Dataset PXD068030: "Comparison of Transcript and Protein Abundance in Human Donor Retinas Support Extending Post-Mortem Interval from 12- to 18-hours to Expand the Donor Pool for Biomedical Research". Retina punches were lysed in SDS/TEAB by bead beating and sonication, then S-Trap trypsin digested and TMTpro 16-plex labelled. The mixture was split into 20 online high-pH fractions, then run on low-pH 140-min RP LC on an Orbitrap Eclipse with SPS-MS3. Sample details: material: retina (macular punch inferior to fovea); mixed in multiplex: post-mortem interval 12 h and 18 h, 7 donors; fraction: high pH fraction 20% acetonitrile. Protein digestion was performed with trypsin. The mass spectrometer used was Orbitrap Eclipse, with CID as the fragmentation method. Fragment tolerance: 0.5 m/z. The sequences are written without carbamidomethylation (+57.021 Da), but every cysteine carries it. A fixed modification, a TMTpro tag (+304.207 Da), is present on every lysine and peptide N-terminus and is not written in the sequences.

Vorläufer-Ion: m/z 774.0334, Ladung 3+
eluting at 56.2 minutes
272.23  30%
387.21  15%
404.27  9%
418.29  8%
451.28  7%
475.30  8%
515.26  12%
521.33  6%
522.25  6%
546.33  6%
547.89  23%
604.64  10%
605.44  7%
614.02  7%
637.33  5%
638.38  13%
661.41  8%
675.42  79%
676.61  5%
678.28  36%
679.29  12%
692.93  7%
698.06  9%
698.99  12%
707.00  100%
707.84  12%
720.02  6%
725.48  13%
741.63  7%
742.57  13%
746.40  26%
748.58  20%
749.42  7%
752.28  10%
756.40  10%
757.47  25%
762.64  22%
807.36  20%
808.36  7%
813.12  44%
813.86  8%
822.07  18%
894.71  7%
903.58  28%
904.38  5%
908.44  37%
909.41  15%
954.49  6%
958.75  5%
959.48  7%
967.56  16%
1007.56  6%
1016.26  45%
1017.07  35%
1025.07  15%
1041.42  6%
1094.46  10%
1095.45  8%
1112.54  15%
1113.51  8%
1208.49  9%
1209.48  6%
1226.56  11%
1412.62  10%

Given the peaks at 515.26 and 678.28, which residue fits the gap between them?
It works out to 163.02, which fits tyrosine (Y) (residue mass 163.06).

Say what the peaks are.
272.23 = y2, 387.21 = y3, 404.27 = b1, 475.30 = b2, 515.26 = y4, 547.89 = y8^2+ or b8-H2O^2+, 604.64 = y9^2+ or b9-H2O^2+, 614.02 = b9^2+, 638.38 = b3, 678.28 = y5, 679.29 = y5 isotope, 698.06 = b10-H2O^2+, 707.00 = b10^2+, 725.48 = b4, 748.58 = b11-H2O^2+, 757.47 = b11^2+, 807.36 = y6, 808.36 = y6 isotope, 813.12 = b12-H2O^2+, 822.07 = b12^2+, 903.58 = b13^2+, 908.44 = y7, 909.41 = y7 isotope, 954.49 = b6, 967.56 = b14^2+, 1016.26 = b15-H2O^2+, 1025.07 = b15^2+, 1041.42 = b7, 1094.46 = y8, 1095.45 = y8 isotope, 1112.54 = b8, 1113.51 = b8 isotope, 1208.49 = y9, 1209.48 = y9 isotope, 1226.56 = b9, 1412.62 = b10

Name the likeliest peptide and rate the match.
VAYSNDSANWTEYQDPR
Estimated probability: 0.99